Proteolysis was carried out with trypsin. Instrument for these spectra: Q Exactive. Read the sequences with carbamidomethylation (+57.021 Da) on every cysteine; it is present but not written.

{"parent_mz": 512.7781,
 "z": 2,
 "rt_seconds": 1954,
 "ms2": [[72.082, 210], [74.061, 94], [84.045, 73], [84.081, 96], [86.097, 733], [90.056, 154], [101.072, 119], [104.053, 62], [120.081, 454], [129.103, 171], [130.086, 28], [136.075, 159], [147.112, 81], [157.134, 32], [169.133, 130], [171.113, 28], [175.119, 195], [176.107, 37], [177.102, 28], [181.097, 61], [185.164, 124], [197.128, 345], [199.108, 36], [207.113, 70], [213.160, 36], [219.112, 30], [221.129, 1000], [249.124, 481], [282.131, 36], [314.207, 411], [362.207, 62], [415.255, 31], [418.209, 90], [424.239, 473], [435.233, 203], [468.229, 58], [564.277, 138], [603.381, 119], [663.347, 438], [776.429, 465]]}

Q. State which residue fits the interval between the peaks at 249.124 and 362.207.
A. The gap amounts to 113.083; the matching residue is leucine or isoleucine (L/I) at residue mass 113.084.

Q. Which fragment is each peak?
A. 175.119 = y1 +R | 435.233 = y3 +PY | 564.277 = y4 +E | 663.347 = y5 +V | 776.429 = y6 +I | 249.124 = b2 +TF | 362.207 = b3 +I | 418.209 = y3-NH3 | 74.061 = a1 | 221.129 = a2 | 185.164 = int(IV-CO) | 213.160 = int(IV) | 72.082 = imm. V | 84.045 = imm. E-H2O | 86.097 = imm. L/I | 120.081 = imm. F | 136.075 = imm. Y

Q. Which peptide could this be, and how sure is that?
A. TFIVEPYR, secure

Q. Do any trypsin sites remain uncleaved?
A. Zero.

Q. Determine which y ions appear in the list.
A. y1, y3, y4, y5 and y6.

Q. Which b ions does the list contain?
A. b2 and b3.

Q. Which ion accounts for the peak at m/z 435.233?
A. Peak m/z 435.233 -> y3: the last 3 residues (PYR), charge 1+.